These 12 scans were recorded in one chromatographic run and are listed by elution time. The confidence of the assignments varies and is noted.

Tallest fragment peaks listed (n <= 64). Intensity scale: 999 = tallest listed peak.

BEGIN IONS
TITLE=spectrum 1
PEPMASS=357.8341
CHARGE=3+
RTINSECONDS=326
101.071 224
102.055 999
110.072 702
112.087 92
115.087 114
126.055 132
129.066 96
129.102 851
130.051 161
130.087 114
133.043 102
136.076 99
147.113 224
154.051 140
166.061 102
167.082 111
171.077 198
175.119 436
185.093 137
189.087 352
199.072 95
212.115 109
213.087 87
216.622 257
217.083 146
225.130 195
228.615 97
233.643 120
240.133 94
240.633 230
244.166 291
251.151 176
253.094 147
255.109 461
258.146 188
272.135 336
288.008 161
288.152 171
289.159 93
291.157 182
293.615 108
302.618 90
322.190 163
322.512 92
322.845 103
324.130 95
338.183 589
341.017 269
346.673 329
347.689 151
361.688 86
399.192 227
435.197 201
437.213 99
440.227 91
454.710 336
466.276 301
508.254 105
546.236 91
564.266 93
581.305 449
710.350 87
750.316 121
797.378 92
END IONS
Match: ALHN[Deamidated]AEC[Carbamidomethyl]QK
Est. probability: 75%
Runners-up: none
Assignments:
101.071: immonium Q
102.055: immonium E
110.072: immonium H
129.102: y1-18
130.087: y1-17
133.043: immonium C(cam)
147.113: y1
258.146: y2-17
322.190: b3
435.197: y3
437.213: b4
508.254: b5
546.236: y4-18
750.316: y6

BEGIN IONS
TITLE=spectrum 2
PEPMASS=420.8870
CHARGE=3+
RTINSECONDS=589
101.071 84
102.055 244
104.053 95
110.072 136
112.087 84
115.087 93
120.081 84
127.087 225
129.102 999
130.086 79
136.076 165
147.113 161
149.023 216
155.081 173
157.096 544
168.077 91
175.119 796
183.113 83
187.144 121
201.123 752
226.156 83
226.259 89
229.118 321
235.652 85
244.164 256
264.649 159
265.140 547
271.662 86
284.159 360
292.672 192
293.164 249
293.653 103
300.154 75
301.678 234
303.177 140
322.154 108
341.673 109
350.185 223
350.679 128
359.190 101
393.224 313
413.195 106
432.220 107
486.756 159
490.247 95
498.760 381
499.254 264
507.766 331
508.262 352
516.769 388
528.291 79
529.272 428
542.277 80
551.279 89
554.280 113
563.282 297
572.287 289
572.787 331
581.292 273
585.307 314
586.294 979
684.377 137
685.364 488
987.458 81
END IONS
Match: VEAMLN[Deamidated]DRRR
Est. probability: 98%
Runners-up: none
Explained intensity: 38%
Cleavages seen: 7 of 9
Assignments:
102.055: immonium E
104.053: immonium M
112.087: immonium R-17
175.119: y1
201.123: a2
229.118: b2
235.652: y3-17^2
244.164: y3^2
292.672: y4-18^2
293.164: y4-17^2
300.154: b3
301.678: y4^2
350.185: y5-18^2
350.679: y5-17^2
359.190: y5^2
507.766: y8-18^2
508.262: y8-17^2
516.769: y8^2
572.287: y9-18^2
572.787: y9-18^2+i
581.292: y9^2

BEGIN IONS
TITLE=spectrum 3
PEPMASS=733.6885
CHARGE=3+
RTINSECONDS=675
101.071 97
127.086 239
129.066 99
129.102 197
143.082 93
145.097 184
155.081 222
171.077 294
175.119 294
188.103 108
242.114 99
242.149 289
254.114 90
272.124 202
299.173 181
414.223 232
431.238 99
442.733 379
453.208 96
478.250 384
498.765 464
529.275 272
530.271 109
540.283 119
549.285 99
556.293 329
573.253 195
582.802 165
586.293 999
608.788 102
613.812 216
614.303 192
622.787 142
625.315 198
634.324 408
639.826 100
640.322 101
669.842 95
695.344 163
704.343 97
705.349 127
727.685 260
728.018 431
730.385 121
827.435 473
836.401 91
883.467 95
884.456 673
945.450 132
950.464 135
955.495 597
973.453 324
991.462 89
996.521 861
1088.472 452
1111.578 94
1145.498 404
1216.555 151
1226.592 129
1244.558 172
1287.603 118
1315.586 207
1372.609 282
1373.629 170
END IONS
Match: GGP[Oxidation]GSRGFP[Oxidation]GADGVAGP[Oxidation]KGPAGER
Est. probability: 35%
Runners-up: none
Assignments:
101.071: internal GA-28
127.086: internal GP-28
129.066: internal GA
143.082: internal GP[Oxidation]-28
155.081: internal GP
171.077: internal GP[Oxidation]
175.119: y1
242.114: internal P[Oxidation]GA
242.149: internal P[Oxidation]K
272.124: internal DGV
299.173: internal GP[Oxidation]K
414.223: y8^2
442.733: y9^2
478.250: y10^2
529.275: y5
556.293: y12^2
573.253: b13^2
586.293: y6
613.812: y13^2
622.787: b14^2
640.322: y14-18^2
727.685: prec-18^3
728.018: prec-17^3
827.435: y8
836.401: y18^2
884.456: y9
945.450: a11
955.495: y10
973.453: b11
1088.472: b12
1111.578: y12
1145.498: b13
1226.592: y13
1244.558: b14
1287.603: a15
1315.586: b15
1372.609: b16

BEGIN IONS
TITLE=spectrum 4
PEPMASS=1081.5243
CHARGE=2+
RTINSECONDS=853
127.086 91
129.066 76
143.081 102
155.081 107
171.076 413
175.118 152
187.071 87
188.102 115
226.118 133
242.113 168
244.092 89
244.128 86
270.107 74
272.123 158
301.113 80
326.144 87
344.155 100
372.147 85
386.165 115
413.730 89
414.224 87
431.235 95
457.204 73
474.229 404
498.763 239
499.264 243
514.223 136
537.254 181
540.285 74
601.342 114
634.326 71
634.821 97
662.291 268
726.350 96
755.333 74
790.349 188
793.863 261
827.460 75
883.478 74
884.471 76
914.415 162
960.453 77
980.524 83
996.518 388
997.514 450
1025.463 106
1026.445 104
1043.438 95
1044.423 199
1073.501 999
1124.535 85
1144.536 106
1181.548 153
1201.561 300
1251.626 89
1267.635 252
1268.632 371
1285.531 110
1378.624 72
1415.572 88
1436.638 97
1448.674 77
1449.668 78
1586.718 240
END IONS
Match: GASGPAGPPGAQGPPGLQGMP[Oxidation]GER via the M+3 peak
Est. probability: 65%
Runners-up: none
Assignments:
129.066: b2
175.118: y1
188.102: a3
344.155: y3-17
457.204: y4-17
474.229: y4
662.291: y6
790.349: y7
960.453: y9

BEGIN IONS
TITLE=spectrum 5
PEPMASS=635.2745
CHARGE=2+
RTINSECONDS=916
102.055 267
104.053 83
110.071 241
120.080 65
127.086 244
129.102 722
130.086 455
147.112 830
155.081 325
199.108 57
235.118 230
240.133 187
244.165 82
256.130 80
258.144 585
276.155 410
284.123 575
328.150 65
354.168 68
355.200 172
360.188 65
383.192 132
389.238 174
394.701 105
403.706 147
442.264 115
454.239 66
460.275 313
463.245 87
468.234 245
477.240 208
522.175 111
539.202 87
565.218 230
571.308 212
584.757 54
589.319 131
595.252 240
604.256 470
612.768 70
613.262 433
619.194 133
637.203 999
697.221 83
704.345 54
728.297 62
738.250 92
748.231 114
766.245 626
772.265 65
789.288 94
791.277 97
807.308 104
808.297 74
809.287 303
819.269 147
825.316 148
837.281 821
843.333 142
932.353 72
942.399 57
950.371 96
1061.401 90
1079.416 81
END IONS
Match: TPEVDDEALEK + an aluminium ion in place of three protons (+23.958 Da) (site open)
Est. probability: 90%
Runners-up: none
From protein: Beta-lactoglobulin (LGB, P02754)
Protein's organism: Bos taurus
Assignments:
102.055: immonium E
129.102: y1-18
130.086: y1-17
147.112: y1
199.108: b2
258.144: y2-18
276.155: y2
328.150: b3
389.238: y3
442.264: y4-18
460.275: y4
571.308: y5-18
584.757: y10^2
589.319: y5
728.297: y6
825.316: y7-18
843.333: y7
942.399: y8

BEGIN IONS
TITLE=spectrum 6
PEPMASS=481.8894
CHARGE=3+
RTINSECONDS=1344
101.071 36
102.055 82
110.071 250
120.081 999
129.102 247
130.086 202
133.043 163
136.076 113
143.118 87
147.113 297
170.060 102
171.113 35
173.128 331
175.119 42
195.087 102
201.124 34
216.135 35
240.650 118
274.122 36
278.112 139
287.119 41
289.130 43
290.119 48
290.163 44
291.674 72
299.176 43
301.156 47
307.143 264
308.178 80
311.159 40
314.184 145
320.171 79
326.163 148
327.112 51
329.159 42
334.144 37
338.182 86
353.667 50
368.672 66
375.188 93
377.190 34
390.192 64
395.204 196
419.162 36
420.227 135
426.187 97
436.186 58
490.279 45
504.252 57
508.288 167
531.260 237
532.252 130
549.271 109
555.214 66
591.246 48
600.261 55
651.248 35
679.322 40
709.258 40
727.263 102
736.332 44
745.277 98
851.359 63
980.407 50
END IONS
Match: SLHTLFGDELC[Carbamidomethyl]K, carrying an aluminium ion in place of three protons (+23.958 Da) at an undetermined site
Est. probability: 90%
Runners-up: none
From protein: Albumin (ALB, P02769)
Protein's organism: Bos taurus
Assignments:
102.055: immonium E
110.071: immonium H
120.081: immonium F
129.102: y1-18
130.086: y1-17
133.043: immonium C(cam)
147.113: y1
173.128: a2
201.124: b2
274.122: internal LC[Carbamidomethyl]
289.130: y2-18
290.119: y2-17
307.143: y2
320.171: b3-18
338.182: b3
420.227: y3
531.260: y4-18
549.271: y4
727.263: y6-18
745.277: y6

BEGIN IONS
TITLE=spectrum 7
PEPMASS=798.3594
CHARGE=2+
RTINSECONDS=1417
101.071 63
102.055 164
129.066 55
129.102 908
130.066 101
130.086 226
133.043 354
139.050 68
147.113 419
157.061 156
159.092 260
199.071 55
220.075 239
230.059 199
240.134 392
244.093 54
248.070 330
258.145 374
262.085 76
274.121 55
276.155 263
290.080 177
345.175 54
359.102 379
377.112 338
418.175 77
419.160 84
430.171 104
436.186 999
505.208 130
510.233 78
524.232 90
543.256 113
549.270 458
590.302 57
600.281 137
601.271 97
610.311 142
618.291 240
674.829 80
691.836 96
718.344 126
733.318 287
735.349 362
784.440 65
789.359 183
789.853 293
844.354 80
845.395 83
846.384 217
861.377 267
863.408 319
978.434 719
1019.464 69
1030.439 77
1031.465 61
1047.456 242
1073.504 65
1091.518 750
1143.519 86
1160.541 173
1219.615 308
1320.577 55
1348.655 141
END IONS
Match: C[Carbamidomethyl]SEKLDQWLC[Carbamidomethyl]EK
Est. probability: 99%
Runners-up: none
Explained intensity: 91%
Cleavages seen: 11 of 11
From protein: Alpha-lactalbumin (LALBA, P00711)
Protein's organism: Bos taurus
Assignments:
101.071: immonium Q
102.055: immonium E
129.102: y1-18
130.086: y1-17
133.043: a1
147.113: y1
159.092: immonium W
220.075: a2
230.059: b2-18
244.093: internal DQ
248.070: b2
258.145: y2-18
262.085: internal C[Carbamidomethyl]E-28
274.121: internal LC[Carbamidomethyl]
276.155: y2
290.080: internal C[Carbamidomethyl]E
345.175: internal SEK
359.102: b3-18
377.112: b3
418.175: y3-18
419.160: y3-17
430.171: internal DQW
436.186: y3
505.208: b4
524.232: b8^2
543.256: internal LDQW
549.270: y4
600.281: b5-18
601.271: b5-17
610.311: y9^2
618.291: b5
674.829: y10^2
718.344: y11^2
733.318: b6
735.349: y5
789.359: prec-18^2
789.853: prec-17^2
844.354: b7-17
845.395: y6-18
846.384: y6-17
861.377: b7
863.408: y6
978.434: y7
1019.464: a8
1030.439: b8-17
1047.456: b8
1073.504: y8-18
1091.518: y8
1143.519: b9-17
1160.541: b9
1219.615: y9
1320.577: b10
1348.655: y10

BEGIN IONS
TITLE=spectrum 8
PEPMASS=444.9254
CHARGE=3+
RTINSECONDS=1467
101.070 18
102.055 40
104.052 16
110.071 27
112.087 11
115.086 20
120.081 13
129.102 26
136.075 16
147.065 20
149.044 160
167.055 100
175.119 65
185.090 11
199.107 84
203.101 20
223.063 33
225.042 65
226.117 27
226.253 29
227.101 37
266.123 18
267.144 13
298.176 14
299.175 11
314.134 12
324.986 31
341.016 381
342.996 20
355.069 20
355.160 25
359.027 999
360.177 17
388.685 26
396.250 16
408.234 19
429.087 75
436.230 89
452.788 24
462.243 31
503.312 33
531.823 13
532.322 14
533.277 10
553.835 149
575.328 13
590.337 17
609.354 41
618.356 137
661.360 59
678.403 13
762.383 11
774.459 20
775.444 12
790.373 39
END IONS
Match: PETTLLAYLRR
Est. probability: 99%
Runners-up: none
Explained intensity: 22%
Cleavages seen: 7 of 10
From protein: Xanthine dehydrogenase/oxidase (XDH, P47989)
Protein's organism: Homo sapiens
Assignments:
102.055: immonium E
112.087: immonium R-17
136.075: immonium Y
175.119: y1
199.107: a2
227.101: b2
396.250: y6^2
452.788: y7^2
503.312: y8^2
553.835: y9^2
590.337: y4-17
609.354: y10-18^2
618.356: y10^2
678.403: y5
774.459: y6-17

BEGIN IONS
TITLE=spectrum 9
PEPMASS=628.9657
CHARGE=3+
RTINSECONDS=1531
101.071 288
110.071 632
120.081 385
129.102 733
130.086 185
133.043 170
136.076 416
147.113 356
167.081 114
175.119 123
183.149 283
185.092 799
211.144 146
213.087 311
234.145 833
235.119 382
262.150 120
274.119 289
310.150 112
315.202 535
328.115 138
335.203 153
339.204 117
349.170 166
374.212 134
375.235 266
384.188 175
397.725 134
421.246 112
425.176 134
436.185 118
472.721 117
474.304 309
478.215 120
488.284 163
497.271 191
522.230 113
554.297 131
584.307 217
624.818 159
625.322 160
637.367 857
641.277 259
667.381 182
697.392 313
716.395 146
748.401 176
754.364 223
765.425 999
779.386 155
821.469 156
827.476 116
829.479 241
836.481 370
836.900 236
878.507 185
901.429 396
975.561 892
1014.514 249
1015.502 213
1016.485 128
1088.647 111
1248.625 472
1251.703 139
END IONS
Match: DPDTAHPHLFLYEDSK
Est. probability: 99%
Runners-up: none
Explained intensity: 44%
Cleavages seen: 11 of 15
From protein: Butyrophilin subfamily 1 member A1 (BTN1A1, Q13410)
Protein's organism: Homo sapiens
Assignments:
110.071: immonium H
120.081: immonium F
129.102: y1-18
130.086: y1-17
136.076: immonium Y
147.113: y1
185.092: a2
213.087: b2
234.145: y2
310.150: internal TAH
328.115: b3
349.170: y3
425.176: internal DTAH
436.185: b8^2
478.215: y4
522.230: internal PDTAH
624.818: y10^2
625.322: y10^2+i
641.277: y5
754.364: y6
779.386: y13^2
836.900: y14^2
901.429: y7
1014.514: y8
1248.625: y10

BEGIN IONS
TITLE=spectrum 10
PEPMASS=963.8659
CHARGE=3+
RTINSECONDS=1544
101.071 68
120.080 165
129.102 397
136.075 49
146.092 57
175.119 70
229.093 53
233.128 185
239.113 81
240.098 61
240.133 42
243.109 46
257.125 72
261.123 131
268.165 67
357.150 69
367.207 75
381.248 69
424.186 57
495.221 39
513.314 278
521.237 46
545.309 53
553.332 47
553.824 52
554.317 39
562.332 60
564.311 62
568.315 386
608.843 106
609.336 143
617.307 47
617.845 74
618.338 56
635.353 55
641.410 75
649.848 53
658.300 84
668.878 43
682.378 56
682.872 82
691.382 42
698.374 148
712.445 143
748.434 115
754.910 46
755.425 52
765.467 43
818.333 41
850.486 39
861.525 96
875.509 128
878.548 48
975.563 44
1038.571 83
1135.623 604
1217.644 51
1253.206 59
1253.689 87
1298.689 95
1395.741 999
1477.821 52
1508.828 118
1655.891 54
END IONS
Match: QQKPVALINNQFLPYPYYAKPAAVR
Est. probability: 99%
Runners-up: none
Explained intensity: 83%
Cleavages seen: 15 of 24
From protein: Kappa-casein (CSN3, P02668)
Protein's organism: Bos taurus
Assignments:
101.071: a1
120.080: immonium F
136.075: immonium Y
175.119: y1
229.093: internal NN
233.128: b4-17^2
239.113: b2-18
240.098: b2-17
240.133: internal PAA
243.109: internal NQ
257.125: b2
261.123: internal PY
268.165: internal PVA
357.150: internal NNQ
367.207: b3-18
381.248: internal PVAL
424.186: internal YPY
495.221: internal PYYA
513.314: y5
521.237: internal PYPY
545.309: b10-17^2
553.824: b10^2
564.311: b5-17
568.315: y10^2
608.843: b11-18^2
609.336: b11-17^2
617.845: b11^2
635.353: b6-17
641.410: y6
649.848: y11^2
682.378: b12-18^2
682.872: b12-17^2
691.382: b12^2
698.374: y12^2
712.445: y7
748.434: b7-17
754.910: y13^2
765.467: b7
861.525: b8-17
875.509: y8
878.548: b8
975.563: b9-17
1038.571: y9
1135.623: y10
1298.689: y11
1395.741: y12
1477.821: b13-17
1508.828: y13
1655.891: y14

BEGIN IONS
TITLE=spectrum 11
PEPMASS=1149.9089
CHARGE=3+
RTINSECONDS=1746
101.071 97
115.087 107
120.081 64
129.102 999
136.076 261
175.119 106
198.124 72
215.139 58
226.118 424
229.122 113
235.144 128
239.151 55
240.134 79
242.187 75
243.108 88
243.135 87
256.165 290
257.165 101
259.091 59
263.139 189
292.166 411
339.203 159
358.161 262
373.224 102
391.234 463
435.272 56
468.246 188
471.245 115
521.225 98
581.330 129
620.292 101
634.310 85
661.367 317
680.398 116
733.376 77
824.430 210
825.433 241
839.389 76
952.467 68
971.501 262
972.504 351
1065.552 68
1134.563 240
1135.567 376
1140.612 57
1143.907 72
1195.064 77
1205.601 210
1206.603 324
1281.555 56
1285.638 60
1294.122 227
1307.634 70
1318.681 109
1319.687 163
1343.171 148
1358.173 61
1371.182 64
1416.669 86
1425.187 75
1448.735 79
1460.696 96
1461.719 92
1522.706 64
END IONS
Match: VYVEELKPTPEGDLEILLQKW[Dioxidation]ENGEC[Carbamidomethyl]AQK
Est. probability: 30%
Runners-up: none
Assignments:
101.071: immonium Q
129.102: y1-18
136.076: immonium Y
235.144: a2
263.139: b2
620.292: b5
733.376: b6
1143.907: prec-18^3
1195.064: y20^2
1281.555: y10
1294.122: y22^2
1358.173: y23^2
1522.706: y12

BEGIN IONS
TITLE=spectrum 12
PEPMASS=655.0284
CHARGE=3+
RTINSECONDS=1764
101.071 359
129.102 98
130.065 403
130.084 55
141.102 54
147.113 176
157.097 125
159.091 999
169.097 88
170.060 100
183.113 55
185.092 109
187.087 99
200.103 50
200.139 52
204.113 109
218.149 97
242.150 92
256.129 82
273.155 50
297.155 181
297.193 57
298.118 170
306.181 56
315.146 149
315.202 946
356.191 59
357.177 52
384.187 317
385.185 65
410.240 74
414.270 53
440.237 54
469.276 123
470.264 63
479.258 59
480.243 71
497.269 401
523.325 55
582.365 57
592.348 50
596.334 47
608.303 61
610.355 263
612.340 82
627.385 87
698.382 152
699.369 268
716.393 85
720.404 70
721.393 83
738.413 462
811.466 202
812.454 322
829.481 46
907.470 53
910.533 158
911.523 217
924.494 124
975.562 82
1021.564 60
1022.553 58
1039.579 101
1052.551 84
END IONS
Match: no confident match

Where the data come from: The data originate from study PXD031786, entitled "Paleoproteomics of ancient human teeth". The sample material stems from Homo sapiens. Metaproteomes of ancient human teeth from historic sites were characterised by shotgun proteomics to identify human and microbial proteins and their origins. Several teeth were each analysed as multiple sub-samples, using an iterative database search strategy. Sample conditions: material: ancient tooth. For digestion, trypsin was used. Acquisition was done on Orbitrap Exploris 480.